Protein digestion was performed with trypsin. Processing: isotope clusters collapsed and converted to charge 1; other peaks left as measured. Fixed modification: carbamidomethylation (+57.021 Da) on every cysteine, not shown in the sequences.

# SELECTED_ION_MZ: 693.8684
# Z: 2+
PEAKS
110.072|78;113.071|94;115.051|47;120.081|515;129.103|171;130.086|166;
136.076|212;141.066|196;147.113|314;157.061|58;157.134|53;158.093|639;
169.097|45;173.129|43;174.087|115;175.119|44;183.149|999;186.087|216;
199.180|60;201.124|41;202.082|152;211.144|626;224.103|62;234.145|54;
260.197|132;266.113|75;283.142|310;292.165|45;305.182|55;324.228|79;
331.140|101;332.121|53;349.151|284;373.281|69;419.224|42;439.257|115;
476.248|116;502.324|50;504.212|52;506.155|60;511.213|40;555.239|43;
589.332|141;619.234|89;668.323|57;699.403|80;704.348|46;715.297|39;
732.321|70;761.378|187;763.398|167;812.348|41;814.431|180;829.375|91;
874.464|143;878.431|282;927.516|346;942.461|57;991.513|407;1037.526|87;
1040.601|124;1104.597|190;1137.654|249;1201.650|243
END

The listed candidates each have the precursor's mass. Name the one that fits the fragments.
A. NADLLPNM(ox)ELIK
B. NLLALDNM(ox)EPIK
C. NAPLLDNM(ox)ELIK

Option C, NAPLLDNM(ox)ELIK. Counting the matched b and y ions gives 7 for A, 2 for B and 11 for C.

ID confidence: 99%
Peaks accounted for: y1 (147.113); y2 (260.197); y3 (373.281); y4 (502.324); y6 (763.398); y7 (878.431); y8 (991.513); y9 (1104.597); y10 (1201.650); b2 (186.087); b3 (283.142); y1-H2O (129.103); y1-NH3 (130.086); y6-CH4SO (699.403); y7-CH4SO (814.431); y8-CH4SO (927.516); y9-CH4SO (1040.601); y10-CH4SO (1137.654); b3-NH3 (266.113); a2 (158.093); internal PLL (324.228); internal PLLD (439.257); internal NM(ox)EL (504.212); internal DNM(ox)E (506.155)